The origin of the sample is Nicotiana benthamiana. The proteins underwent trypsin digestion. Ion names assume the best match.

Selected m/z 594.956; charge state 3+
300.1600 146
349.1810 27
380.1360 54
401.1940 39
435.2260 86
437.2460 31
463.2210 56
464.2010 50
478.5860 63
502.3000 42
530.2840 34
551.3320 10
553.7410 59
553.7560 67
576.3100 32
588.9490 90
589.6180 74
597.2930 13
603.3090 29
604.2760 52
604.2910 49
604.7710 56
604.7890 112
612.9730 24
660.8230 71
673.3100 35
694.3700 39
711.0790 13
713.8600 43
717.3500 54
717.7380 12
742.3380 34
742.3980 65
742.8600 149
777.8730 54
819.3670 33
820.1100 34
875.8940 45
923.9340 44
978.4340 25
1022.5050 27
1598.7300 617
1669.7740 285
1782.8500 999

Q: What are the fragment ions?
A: 349.18 [y3 +SSR] | 464.20 [y4 +D] | 553.76 [y9++] | 604.28 [y10++ +T] | 660.82 [y11++ +L] | 1598.73 [y13 +DY] | 1669.77 [y14 +A] | 300.16 [b3 +LAD] | 463.22 [b4 +Y] | 576.31 [b5 +L] | 435.23 [a4] | 588.95 [precursor-H2O+++] | 1782.85 [precursor]

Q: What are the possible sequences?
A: LADYLTEREDIDSSR - 0.99